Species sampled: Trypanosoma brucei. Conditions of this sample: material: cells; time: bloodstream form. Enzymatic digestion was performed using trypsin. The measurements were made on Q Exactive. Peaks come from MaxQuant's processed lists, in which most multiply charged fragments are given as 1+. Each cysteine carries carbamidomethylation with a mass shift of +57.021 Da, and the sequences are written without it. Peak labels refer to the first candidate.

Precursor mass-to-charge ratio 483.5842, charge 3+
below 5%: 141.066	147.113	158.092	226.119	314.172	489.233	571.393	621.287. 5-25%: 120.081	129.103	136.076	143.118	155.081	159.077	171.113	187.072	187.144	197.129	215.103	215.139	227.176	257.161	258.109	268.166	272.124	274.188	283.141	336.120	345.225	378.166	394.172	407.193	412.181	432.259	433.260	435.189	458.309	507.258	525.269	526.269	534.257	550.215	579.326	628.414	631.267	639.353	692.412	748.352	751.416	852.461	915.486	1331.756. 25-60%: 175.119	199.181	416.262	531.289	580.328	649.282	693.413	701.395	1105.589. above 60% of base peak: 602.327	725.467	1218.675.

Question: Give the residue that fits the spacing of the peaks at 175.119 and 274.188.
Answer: It works out to 99.069, which fits valine (V) (residue mass 99.068).

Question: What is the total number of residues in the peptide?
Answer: 14 residues long.

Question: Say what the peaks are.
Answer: 129.103 [a2], 136.076 [immonium Y], 143.118 [internal VA-CO], 158.092 [y1-NH3], 159.077 [internal AD-CO], 171.113 [internal VA], 175.119 [y1], 187.072 [internal AD], 215.103 [internal VD], 257.161 [y2-NH3], 258.109 [internal ADA], 272.124 [b3], 274.188 [y2], 314.172 [internal VDV], 336.120 [internal GDY], 345.225 [y3], 378.166 [internal DYV], 407.193 [a4], 416.262 [y4], 435.189 [b4], 531.289 [y5], 534.257 [b5], 602.327 [y6], 621.287 [a6], 631.267 [b6-H2O], 649.282 [b6], 701.395 [y7], 748.352 [b7], 915.486 [y9]

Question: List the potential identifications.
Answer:
* VGDYVDVVADAAVR, 0.99

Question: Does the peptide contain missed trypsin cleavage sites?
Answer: No, none.

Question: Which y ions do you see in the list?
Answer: y1, y2, y3, y4, y5, y6, y7 and y9.

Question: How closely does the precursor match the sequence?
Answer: Against the calculated m/z of 483.5842, the error is 0.0 ppm.

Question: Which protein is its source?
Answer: 60S ribosomal protein L21E, putative (Tb11.0880, Q4FKD4), residues 36 to 49 (other genes whose proteins hold it: 1).